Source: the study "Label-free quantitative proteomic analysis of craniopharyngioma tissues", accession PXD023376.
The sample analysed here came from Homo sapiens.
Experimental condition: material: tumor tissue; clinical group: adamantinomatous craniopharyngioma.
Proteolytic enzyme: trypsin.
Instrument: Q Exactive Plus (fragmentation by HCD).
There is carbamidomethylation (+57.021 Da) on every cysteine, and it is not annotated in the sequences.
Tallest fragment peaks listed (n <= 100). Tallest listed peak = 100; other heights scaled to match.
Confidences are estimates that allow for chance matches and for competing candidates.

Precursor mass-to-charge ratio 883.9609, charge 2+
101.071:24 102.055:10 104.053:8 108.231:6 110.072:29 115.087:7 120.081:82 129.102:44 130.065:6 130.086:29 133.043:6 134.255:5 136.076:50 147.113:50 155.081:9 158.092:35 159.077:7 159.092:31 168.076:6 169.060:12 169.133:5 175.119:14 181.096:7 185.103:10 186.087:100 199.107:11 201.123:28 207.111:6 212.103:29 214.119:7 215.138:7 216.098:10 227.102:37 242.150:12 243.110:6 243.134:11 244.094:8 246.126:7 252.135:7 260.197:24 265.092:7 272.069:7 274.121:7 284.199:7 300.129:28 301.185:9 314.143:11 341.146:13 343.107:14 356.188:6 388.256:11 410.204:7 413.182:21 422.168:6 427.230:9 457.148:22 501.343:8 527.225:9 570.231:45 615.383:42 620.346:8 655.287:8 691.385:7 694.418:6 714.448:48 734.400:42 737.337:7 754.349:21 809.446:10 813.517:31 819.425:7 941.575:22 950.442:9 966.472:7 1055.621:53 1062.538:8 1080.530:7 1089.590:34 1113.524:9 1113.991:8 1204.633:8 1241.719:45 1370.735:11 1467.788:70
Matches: {"NANPEWNQVVNLQIK": "confident"}
Chemical formula: C78H123N23O24
Share of listed intensity explained: 57%
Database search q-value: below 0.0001
Organism: Homo sapiens
Assignments: 186.087 -> b2; 1467.788 -> y12; 1055.621 -> y9; 147.113 -> y1; 714.448 -> y6; 129.102 -> y1-H2O; 615.383 -> y5; 734.400 -> y12++; 227.102 -> PE internal; 158.092 -> a2; 813.517 -> y7; 159.092 -> imm W; 212.103 -> NP internal; 130.086 -> y1-NH3; 300.129 -> b3; 101.071 -> imm Q; 260.197 -> y2; 941.575 -> y8; 413.182 -> PEW internal; 754.349 -> PEWNQV internal; 341.146 -> NPE internal; 169.060 -> b2-NH3; 242.150 -> LQ internal; 199.107 -> PE-CO internal; 1370.735 -> y11; 388.256 -> y3; 102.055 -> imm E; 527.225 -> NPEW internal; 501.343 -> y4; 655.287 -> PEWNQ internal; 214.119 -> VN internal; 243.110 -> NQ internal; 168.076 -> b2-H2O